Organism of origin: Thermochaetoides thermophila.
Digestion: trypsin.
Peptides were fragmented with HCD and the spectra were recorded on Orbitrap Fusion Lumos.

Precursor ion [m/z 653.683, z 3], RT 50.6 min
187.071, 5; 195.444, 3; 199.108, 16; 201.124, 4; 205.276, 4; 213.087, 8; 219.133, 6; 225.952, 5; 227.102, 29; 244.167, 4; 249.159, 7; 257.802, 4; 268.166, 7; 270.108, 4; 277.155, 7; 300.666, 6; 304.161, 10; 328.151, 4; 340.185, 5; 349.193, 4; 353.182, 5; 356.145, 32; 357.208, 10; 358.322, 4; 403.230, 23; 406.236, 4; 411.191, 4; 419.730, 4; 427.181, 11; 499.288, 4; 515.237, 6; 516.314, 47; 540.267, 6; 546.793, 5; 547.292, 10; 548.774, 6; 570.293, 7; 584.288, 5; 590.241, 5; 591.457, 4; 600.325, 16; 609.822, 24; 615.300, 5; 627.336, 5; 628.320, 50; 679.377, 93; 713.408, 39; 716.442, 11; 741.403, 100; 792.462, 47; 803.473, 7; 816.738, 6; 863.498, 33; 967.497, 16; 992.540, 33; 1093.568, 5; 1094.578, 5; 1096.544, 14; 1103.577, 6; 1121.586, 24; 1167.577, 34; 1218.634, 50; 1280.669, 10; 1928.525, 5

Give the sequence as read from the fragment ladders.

Precursor (3+) at m/z 653.683: neutral mass 1958.027 Da.

From a start of water plus a proton (19.018), the y ions read from the C-terminal end:
y2 304.161: +285.143 = a gap that may be E + R, or V + W (this step gives no order)
y3 403.230: +99.069 = V
y4 516.314: +113.084 = L/I
y5 679.377: +163.063 = Y
y6 792.462: +113.085 = L/I
y7 863.498: +71.036 = A
y8 992.540: +129.042 = E
y9 1121.586: +129.046 = E
y10 1218.634: +97.048 = P
End of the y ladder to MH+: 740.40 = residues not identified by this step

Starting from a proton (1.007), the b series reads from the N-terminus:
b? 515.237: +514.230 = residues not identified by this step
b? 628.320: +113.083 = L/I
b? 741.403: +113.083 = L/I
b? 967.497: +226.094 = a gap that may be E + P (this step gives no order)
b? 1096.544: +129.047 = E
b? 1167.577: +71.033 = A
b? 1280.669: +113.092 = L/I

Putting the steps together: [514.230]LLPEEALYLV[285.143]. This is not a full sequence. L is written for L/I.

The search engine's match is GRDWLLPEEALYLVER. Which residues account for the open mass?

Gap 514.230 -> GRDW (514.229)
Gap 285.143 -> ER (285.144)
Its calculated mass is 1958.026 Da, and the precursor gives 1958.027.

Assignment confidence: 99%
Fragment ions:
internal PE-CO 199.108
internal PE 227.102
internal LY-CO 249.159
internal LY 277.155
y(2) 304.161
internal LPE 340.185
internal PEE 356.145
y(3) 403.230
b(7)++ 419.730
internal PEEA 427.181
y(4)-NH3 499.288
b(4) 515.237
y(4) 516.314
b(9)-NH3++ 540.267
b(9)++ 548.774
b(10)++ 584.288
a(5) 600.325
y(10)++ 609.822
b(5) 628.320
y(5) 679.377
a(6) 713.408
b(6) 741.403
y(6) 792.462
y(7) 863.498
b(8) 967.497
y(8) 992.540
b(9) 1096.544
y(9)-H2O 1103.577
y(9) 1121.586
b(10) 1167.577
y(10) 1218.634
b(11) 1280.669